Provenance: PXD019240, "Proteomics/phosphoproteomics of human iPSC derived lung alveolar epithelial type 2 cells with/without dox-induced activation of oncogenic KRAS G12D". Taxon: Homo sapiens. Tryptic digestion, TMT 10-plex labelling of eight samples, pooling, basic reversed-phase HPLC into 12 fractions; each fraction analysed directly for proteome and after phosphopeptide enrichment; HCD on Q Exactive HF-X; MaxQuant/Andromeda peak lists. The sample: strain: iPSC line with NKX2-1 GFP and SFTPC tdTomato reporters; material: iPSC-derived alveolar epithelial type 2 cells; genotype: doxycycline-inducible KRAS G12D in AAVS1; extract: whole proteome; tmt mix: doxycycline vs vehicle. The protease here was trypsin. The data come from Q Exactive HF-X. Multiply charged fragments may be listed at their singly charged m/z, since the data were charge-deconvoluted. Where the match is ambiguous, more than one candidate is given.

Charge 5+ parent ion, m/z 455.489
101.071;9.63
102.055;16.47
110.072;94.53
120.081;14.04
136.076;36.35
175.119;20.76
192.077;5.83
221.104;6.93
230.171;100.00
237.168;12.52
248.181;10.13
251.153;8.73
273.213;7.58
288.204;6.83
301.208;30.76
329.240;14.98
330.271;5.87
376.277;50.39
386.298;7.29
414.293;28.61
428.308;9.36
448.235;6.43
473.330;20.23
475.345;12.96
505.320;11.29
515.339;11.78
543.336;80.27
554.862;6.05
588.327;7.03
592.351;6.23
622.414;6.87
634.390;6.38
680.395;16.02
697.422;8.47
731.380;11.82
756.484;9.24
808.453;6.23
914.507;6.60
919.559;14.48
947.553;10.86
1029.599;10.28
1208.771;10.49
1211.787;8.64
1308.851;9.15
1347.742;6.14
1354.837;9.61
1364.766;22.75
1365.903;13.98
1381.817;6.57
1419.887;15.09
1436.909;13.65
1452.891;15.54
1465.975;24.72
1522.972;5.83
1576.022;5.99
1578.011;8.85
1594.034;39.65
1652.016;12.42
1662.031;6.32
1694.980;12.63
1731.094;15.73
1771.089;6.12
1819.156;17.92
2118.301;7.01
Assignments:
376.277	y1
475.345	y2
622.414	y3
554.862	y5++
1465.975	y6
1594.034	y7
1731.094	y8
301.208	b1
414.293	b2
543.336	b3
680.395	b4
808.453	b5
1522.972	b7
1652.016	b8
1576.022	y7-H2O
273.213	a1
386.298	a2
515.339	a3
101.071	immonium Q
102.055	immonium E
110.072	immonium H
120.081	immonium F
230.171	tag ion
Suggested sequence: [TMT6plex]-ALEHQK[TMT6plex]K[TMT6plex]EFVK[TMT6plex]
Probability: 0.99
Next best: -
Modified residues: a TMT 6/10/11-plex tag on the N-terminus, a TMT 6/10/11-plex tag on K6, a TMT 6/10/11-plex tag on K7 and a TMT 6/10/11-plex tag on K11
Monoisotopic mass: 2272.4079 Da
Matched intensity: 57%
Bond coverage: 10 of 10
Organism: Homo sapiens
Stretches of unproven order: none